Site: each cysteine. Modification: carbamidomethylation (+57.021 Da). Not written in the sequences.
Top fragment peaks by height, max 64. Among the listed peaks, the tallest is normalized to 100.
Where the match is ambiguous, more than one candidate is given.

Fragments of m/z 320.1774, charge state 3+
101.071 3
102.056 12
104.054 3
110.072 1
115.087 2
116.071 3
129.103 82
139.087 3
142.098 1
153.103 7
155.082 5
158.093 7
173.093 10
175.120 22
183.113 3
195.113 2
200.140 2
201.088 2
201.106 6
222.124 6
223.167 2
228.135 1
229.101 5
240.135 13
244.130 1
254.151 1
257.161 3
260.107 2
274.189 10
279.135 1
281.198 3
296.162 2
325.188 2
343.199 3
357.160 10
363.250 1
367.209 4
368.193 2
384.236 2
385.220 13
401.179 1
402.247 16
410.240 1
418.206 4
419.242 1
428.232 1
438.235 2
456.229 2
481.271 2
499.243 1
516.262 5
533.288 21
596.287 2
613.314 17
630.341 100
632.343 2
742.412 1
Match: AEKPMQVR
Confidence: very high, 99%
Modified residues: none | Chemical formula: C40H71N13O12S | Mass error: +3.9 ppm | Backbone bonds with an ion: 6 of 7 | Protein match: Protein-glutamate methylesterase/protein-glutamine glutaminase (cheB, A0AA87NU91) | Position in protein: 185-192 | Neutral mass: 957.510 Da
Ion assignments: 101.071 [imm Q], 102.056 [imm E], 104.054 [imm M], 158.093 [y1-NH3], 173.093 [a2], 175.120 [y1], 200.140 [internal QV-CO], 201.088 [b2], 201.106 [internal PM-CO], 228.135 [internal QV], 229.101 [internal PM], 257.161 [y2-NH3], 260.107 [internal MQ], 274.189 [y2], 357.160 [internal PMQ], 384.236 [y3-H2O], 385.220 [y3-NH3], 402.247 [y3], 456.229 [internal PMQV], 516.262 [y4-NH3], 533.288 [y4], 613.314 [y5-NH3], 630.341 [y5]

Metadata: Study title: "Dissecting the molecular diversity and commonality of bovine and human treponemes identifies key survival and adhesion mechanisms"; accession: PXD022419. Sample conditions: organism: Treponema sp. T19; material: cell pellet. Protein digestion was performed with trypsin. For these measurements the instrument was Q Exactive.